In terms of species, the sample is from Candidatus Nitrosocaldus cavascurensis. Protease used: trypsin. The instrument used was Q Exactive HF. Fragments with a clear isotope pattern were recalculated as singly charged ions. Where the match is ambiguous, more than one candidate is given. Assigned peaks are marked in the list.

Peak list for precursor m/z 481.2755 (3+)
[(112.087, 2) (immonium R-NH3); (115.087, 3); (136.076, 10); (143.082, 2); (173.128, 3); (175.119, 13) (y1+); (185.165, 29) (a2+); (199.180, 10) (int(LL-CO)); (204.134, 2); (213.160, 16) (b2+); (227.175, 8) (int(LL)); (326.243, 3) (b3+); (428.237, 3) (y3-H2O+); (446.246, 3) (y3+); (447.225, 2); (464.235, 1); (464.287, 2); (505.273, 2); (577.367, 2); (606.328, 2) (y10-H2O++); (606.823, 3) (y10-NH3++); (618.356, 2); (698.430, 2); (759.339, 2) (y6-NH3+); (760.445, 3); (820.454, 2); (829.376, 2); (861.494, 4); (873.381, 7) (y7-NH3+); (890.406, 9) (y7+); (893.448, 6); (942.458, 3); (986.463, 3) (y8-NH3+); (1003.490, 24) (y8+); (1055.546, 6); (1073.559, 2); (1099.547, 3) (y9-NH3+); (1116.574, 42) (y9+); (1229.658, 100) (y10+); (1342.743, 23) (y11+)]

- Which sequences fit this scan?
  VLLLINNTDRDR
How sure: 0.99
Alternatives: none